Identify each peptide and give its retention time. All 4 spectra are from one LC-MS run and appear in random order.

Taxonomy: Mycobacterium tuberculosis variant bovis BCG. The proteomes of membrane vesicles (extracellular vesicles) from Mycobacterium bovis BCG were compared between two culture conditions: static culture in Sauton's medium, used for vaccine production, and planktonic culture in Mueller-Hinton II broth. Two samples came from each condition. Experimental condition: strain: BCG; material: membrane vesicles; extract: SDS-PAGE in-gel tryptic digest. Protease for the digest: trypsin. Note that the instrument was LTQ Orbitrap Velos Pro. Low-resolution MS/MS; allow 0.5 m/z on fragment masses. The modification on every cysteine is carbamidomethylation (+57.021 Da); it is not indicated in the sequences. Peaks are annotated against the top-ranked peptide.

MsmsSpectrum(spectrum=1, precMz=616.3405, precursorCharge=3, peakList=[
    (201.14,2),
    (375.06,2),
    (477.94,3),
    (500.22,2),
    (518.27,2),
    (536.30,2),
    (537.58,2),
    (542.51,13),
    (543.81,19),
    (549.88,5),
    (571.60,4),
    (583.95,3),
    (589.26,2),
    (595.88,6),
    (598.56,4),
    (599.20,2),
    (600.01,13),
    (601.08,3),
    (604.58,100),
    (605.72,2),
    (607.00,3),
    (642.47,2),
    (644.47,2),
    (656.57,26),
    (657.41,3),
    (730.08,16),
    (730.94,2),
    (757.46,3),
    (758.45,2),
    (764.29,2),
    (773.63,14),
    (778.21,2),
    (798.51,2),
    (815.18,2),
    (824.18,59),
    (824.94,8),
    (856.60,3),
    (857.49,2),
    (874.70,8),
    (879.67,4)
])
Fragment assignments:
798.51 y7
477.94 y8^2 +R
542.51 y9^2 +E
600.01 y10^2 +D
656.57 y11^2 +I
730.08 y12^2 +F
773.63 y13^2 +S
824.18 y14^2 +T
874.70 y15^2 +T
201.14 b2 +VT
536.30 b5 +TSF
543.81 y14-H2O^3
518.27 b5-H2O
Candidate: VTTSFIDERPQLLTAR
ID confidence: secure, 99%
Elution time: 31.3 minutes

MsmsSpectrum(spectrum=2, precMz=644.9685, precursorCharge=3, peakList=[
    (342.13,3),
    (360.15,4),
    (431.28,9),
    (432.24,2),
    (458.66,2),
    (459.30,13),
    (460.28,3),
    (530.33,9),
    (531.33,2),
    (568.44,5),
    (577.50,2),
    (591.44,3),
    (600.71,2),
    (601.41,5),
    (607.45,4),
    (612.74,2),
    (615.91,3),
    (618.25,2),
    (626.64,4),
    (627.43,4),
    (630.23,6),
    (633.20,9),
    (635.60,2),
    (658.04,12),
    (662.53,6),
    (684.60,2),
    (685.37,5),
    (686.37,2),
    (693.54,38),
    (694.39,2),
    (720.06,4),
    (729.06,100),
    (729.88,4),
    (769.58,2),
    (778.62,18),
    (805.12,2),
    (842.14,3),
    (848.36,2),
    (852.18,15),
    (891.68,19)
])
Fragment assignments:
685.37 y6
848.36 y7 +Y
607.45 y10^2 +DHI
658.04 y11^2 +T
693.54 y12^2 +A
729.06 y13^2 +A
778.62 y14^2 +V
852.18 y15^2 +F
360.15 b3-H2O
459.30 b4-H2O
530.33 b5-H2O
891.68 b16-H2O^2
460.28 b4-H2O+i
531.33 b5-H2O+i
686.37 y6+i
Candidate: ETFVAATDHIYPHM[Oxidation]AVD
ID confidence: secure, 99%
Elution time: 28.7 minutes

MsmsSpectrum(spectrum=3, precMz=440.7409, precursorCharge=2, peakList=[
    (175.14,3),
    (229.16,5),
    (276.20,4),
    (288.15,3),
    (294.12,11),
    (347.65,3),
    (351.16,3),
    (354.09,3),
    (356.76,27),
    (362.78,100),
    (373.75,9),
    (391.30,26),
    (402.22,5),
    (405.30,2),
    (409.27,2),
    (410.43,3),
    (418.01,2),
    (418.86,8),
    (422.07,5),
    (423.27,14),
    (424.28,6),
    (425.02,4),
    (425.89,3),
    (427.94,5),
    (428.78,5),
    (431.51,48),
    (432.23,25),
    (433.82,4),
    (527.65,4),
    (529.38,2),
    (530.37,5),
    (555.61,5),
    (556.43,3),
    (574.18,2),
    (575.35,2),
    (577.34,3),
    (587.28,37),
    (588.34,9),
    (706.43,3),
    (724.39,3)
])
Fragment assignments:
175.14 y1 +R
288.15 y2 +I
402.22 y3 +N
530.37 y4 +Q
587.28 y5 +G
724.39 y6 +H
362.78 y6^2
391.30 y7^2 +G
294.12 b3 +VGH
351.16 b4 +G
276.20 b3-H2O
431.51 prec-H2O^2
588.34 y5+i
Candidate: VGHGQNIR
ID confidence: secure, 99%
Elution time: 16.0 minutes

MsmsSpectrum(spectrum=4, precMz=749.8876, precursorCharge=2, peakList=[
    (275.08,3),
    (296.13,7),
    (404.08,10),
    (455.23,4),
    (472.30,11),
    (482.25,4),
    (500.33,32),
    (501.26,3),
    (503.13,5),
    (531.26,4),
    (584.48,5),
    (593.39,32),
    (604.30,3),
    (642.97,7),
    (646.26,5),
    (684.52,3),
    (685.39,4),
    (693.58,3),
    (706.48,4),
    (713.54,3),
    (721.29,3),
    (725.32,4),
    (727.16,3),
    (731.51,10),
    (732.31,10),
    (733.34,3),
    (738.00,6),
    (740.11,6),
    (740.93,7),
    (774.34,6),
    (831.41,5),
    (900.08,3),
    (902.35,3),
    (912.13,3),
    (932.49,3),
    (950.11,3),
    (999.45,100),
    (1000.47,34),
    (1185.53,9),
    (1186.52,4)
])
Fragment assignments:
531.26 y4
646.26 y5 +D
774.34 y7 +GA
902.35 y8 +Q
999.45 y9 +P
1185.53 y10 +W
593.39 y10^2
642.97 y11^2 +V
725.32 b6
296.13 b3-H2O
482.25 b4-H2O
472.30 a4
500.33 b4 or y9^2
740.93 prec-H2O^2
1000.47 y9+i
1186.52 y10+i
Candidate: ITVWPQGADIQDR
ID confidence: secure, 99%
Elution time: 31.0 minutes